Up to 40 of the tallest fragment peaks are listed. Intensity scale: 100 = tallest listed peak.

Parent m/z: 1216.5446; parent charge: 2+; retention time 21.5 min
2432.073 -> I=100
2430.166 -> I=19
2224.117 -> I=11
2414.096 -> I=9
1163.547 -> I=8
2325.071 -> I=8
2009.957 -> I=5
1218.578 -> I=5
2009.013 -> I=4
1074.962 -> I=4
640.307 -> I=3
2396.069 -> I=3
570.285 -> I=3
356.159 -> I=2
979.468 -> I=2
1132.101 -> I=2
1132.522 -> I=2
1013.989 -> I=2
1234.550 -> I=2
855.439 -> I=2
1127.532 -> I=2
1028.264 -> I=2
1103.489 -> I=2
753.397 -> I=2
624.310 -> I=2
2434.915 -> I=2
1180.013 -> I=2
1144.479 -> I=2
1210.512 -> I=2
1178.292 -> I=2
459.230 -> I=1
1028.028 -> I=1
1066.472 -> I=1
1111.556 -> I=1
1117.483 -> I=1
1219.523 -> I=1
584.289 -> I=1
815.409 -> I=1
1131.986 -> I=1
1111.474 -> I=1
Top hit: VANPSGNLTD[+57.0215]TYVQDC[+57.0215]GDGTYK (outside chance)
Measured neutral mass: 2431.075 Da
Fragment ions:
b7: 640.31
b8: 753.40
b11: 1127.53
p: 2432.07

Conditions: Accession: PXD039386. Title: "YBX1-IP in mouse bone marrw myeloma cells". This one is from Mus musculus. Experimental condition: material: bone marrow myeloma cells; treatment: immunoprecipitation with anti-YBX1 antibody; extract: YBX1 immunoprecipitate, in-gel trypsin digest. For digestion, trypsin was used. Spectra were recorded on Q Exactive HF using CID fragmentation.